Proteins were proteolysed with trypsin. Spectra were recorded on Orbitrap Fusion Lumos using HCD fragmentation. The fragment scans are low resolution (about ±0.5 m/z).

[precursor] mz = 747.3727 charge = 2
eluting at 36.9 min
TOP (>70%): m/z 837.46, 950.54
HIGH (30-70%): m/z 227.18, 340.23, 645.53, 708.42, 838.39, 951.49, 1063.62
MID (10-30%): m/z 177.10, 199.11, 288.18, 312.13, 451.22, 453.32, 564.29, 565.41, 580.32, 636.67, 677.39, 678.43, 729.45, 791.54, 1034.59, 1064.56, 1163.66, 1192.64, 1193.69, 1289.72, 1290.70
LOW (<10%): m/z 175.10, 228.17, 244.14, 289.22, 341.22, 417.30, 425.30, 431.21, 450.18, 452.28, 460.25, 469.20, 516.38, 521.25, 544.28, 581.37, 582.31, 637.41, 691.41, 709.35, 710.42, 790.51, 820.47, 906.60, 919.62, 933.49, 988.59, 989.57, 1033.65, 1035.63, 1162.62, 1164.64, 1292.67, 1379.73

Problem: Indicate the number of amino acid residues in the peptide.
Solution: Residues: 12.

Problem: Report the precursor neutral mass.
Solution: Neutral mass = 2 × (m/z − 1.00728) = 1492.731 Da.

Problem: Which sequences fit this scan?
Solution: GFPEILEQYQNR - very high

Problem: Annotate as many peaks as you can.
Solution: 175.10 [y1]; 177.10 [a2]; 289.22 [y2]; 417.30 [y3]; 431.21 [b4]; 516.38 [a5]; 544.28 [b5]; 580.32 [y4]; 581.37 [y4 iso1]; 645.53 [y10(2+)]; 691.41 [y5-NH3]; 708.42 [y5]; 709.35 [y5 iso1]; 820.47 [y6-NH3]; 837.46 [y6]; 838.39 [y6 iso1]; 933.49 [y7-NH3]; 950.54 [y7]; 951.49 [y7 iso1]; 1063.62 [y8]; 1064.56 [y8 iso1]; 1192.64 [y9]; 1193.69 [y9 iso1]; 1289.72 [y10]; 1290.70 [y10 iso1]

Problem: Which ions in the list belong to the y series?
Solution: y1, y2, y3, y4, y5, y6, y7, y8, y9 and y10.

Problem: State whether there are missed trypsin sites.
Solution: Count: 0.

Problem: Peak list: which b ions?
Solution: b4 and b5.

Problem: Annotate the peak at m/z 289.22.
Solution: m/z 289.22 is labelled y2, which refers to the last 2 residues (NR), charge 1+.